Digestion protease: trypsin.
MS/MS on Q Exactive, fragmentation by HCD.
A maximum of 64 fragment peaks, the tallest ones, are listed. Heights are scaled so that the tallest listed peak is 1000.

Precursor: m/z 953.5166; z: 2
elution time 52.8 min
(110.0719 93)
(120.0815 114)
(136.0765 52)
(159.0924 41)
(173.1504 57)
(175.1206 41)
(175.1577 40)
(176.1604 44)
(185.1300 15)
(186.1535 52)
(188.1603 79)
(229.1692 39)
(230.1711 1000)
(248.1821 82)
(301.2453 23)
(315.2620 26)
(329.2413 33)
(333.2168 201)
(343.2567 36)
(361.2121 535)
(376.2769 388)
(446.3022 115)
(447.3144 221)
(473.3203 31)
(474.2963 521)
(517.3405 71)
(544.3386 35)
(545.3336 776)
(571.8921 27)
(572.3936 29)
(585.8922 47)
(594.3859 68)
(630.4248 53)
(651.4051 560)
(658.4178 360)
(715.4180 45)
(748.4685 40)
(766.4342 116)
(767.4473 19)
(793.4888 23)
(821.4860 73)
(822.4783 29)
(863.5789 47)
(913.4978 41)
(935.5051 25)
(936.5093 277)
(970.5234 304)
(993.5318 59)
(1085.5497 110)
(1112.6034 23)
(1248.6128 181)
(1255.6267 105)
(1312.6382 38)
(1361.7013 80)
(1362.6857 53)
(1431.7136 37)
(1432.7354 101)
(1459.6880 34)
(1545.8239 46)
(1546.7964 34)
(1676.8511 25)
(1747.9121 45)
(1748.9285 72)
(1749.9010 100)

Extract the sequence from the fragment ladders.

Precursor m/z 953.5166, charge 2+, neutral mass 1905.019 Da.

y ladder as read from the C-terminus, with water plus a proton (19.018) as the base:
y1 376.2769: +357.2591 = K(+229.16)
y2 447.3144: +71.0375 = A
y3 594.3859: +147.0715 = F
y4 651.4051: +57.0192 = G
y5 766.4342: +115.0291 = D
y6 913.4978: +147.0636 = F
y7 970.5234: +57.0256 = G
y8 1085.5497: +115.0263 = D
y9 1248.6128: +163.0631 = Y
y10 1361.7013: +113.0885 = L/I
y11 1432.7354: +71.0341 = A
y12 1545.8239: +113.0885 = L/I
From the end of the y ladder to the whole peptide (MH+): 360.20 = M with the terminal +229.16

b ions read from the N-terminal end; the starting point is a proton (1.007):
b1 361.2121: +360.2048 = M with the terminal +229.16
b2 474.2963: +113.0842 = L/I
b3 545.3336: +71.0373 = A
b4 658.4178: +113.0842 = L/I
b5 821.4860: +163.0682 = Y
b6 936.5093: +115.0233 = D
b7 993.5318: +57.0225 = G
b9 1255.6267: +262.0949 = tentatively D + F, or M + M, order unknown
b10 1312.6382: +57.0115 = G
Last b -> MH+ - H2O (whole peptide): 575.38 = an open gap

The match is the peptide [TMT6plex]-MLAIYDGFDGFAK[TMT6plex]. Its calculated mass is 1905.011 Da. The steps do not tell L from I, so the letters chosen there are not shown by the ladders.

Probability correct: 0.99
Matched peaks:
120.0815 imm F
136.0765 imm Y
185.1300 int. LA
230.1711 cleaved tag
333.2168 a1
361.2121 b1
376.2769 y1
446.3022 a2
447.3144 y2
474.2963 b2
517.3405 a3
545.3336 b3
594.3859 y3
630.4248 a4
651.4051 y4
658.4178 b4
766.4342 y5
793.4888 a5
821.4860 b5
913.4978 y6
936.5093 b6
970.5234 y7
993.5318 b7
1085.5497 y8
1248.6128 y9
1255.6267 b9
1312.6382 b10
1361.7013 y10
1432.7354 y11
1545.8239 y12